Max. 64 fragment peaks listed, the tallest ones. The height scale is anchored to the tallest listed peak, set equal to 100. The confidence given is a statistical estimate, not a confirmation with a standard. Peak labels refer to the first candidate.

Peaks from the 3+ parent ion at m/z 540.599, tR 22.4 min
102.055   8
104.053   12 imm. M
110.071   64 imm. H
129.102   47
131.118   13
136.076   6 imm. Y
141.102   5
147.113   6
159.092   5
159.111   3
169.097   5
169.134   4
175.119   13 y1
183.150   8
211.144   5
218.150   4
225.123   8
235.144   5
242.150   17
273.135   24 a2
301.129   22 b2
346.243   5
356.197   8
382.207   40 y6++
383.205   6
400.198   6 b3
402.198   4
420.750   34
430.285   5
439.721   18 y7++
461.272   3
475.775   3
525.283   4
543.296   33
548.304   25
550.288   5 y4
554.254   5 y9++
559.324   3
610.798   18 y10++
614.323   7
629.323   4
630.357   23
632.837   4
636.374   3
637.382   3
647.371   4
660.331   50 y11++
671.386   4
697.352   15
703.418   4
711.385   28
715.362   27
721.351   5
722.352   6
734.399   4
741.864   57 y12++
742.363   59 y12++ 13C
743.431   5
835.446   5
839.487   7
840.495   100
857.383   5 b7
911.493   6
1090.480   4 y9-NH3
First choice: HYVLNDDGRMMLR, 99%
Chemical formula: C68H110N22O20S2
Calculated mass: 1618.7708 Da
Source protein: HNH Cas9-type domain-containing protein (Amuc_2010, B2UP49)
Residues: 880-892
Taxon: Akkermansia muciniphila
Residues whose order the peaks leave open: N5-D6, G8-R9, M10-L12

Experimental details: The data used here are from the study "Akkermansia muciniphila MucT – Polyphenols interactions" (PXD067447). The material is from Akkermansia muciniphila ATCC BAA-835. Experimental condition: strain: MucT (ATCC BAA-835); material: cells; medium: basal medium; treatment: vehicle control; time: 12 h. The proteins underwent trypsin digestion. Instrument: Orbitrap Exploris 480 (fragmentation by HCD).